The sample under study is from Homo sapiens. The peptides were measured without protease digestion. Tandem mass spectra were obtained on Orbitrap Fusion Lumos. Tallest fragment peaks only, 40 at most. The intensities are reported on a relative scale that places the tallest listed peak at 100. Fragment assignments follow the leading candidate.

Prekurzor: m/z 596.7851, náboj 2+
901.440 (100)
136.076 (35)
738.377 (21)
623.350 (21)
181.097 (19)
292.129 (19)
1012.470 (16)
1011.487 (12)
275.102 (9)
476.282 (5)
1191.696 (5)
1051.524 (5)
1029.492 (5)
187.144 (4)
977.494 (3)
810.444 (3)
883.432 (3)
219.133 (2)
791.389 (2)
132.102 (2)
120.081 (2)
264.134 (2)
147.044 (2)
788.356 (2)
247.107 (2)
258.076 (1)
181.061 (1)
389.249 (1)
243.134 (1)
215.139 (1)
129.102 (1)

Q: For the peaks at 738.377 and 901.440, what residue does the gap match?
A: Delta = 163.063; match: tyrosine (Y) (residue mass 163.063).

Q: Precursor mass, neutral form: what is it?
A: 1191.556 Da = 2 × (m/z − 1.00728).

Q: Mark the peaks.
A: 132.102 is y1, 389.249 is y3, 476.282 is y4, 623.350 is y5, 738.377 is y6, 901.440 is y7, 1029.492 is y8, 292.129 is b2, 215.139 is y2-H2O, 883.432 is y7-H2O, 1011.487 is y8-H2O, 1012.470 is y8-NH3, 275.102 is b2-NH3, 264.134 is a2, 120.081 is imm F, 136.076 is imm Y

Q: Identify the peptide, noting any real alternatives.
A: YQYDFSRTL
Chance of being right: 0.99

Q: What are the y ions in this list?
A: y1, y3, y4, y5, y6, y7 and y8.

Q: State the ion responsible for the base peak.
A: The peak at m/z 901.440 comes from y7, that is, the last 7 residues (YDFSRTL), charge 1+.